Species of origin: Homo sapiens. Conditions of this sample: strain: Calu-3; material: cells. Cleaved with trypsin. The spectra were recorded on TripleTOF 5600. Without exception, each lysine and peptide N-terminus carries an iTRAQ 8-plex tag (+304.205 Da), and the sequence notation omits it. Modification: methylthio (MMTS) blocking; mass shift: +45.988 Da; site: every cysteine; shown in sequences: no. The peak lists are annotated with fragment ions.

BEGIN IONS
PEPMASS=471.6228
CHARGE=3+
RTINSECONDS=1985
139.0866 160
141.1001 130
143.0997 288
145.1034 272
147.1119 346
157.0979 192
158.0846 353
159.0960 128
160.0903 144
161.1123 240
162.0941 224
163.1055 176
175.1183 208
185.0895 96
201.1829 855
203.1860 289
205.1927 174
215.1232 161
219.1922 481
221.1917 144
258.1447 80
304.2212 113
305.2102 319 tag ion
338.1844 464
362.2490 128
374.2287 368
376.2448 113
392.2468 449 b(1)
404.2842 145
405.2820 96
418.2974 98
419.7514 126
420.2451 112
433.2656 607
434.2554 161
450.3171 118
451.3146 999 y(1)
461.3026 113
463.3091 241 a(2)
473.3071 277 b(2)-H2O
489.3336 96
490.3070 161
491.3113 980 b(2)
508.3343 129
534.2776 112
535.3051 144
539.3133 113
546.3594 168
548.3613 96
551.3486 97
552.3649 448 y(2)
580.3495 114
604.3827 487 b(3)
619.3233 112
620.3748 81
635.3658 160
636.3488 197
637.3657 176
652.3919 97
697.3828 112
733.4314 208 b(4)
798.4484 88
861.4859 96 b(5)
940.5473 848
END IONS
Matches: {"SVLEQTK": "95%"}
PTMs: only the fixed ones
Formula: C48[13C]14H109N15[15N]2O19
Mass error: -2.1 ppm
Explained intensity: 29%
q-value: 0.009
Species: Homo sapiens
Order not shown by the fragments: none